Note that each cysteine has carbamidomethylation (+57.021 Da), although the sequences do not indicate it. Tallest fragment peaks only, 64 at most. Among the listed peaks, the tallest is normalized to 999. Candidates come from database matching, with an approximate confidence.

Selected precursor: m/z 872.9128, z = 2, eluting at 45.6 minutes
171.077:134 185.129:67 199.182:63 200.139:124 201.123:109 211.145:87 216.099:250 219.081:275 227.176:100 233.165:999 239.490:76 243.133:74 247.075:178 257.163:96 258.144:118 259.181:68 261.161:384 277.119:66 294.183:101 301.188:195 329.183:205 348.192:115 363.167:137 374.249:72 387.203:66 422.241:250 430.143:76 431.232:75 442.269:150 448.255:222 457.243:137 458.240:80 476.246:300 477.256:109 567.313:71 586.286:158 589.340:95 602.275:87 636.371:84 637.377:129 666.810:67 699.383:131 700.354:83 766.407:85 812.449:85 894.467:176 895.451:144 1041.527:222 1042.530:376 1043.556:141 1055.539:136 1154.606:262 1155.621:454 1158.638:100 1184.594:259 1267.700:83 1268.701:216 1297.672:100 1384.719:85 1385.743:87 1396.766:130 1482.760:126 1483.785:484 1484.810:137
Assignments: 294.18 [y2], 457.24 [y3], 586.29 [y4], 699.38 [y5], 812.45 [y6], 1055.54 [y8], 1184.59 [y9], 1297.67 [y10], 1384.72 [y11], 247.08 [b2], 430.14 [b4-H2O], 219.08 [a2]
Candidate sequences: {"DMNSLENEIIEYFK": "99%"}
Modified residues: none
Monoisotopic mass: 1743.8026 Da
Precursor mass error: +4.9 ppm
Matched intensity: 17%
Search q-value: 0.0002
Residues whose order the peaks leave open: D1-M2, N7-E8, F13-K14
Probable co-eluting peptide: FISGAILFEETLFQK (2+), giving 261.16 [b2], 348.19 [b3], 422.24 [y3], 636.37 [y5], 1041.53 [y8], 1154.61 [y9], 1267.70 [y10]

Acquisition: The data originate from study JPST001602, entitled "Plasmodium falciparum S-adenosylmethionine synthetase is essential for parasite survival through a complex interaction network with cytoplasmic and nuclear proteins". Enzyme used for proteolysis: trypsin. Peptide fragmentation: HCD.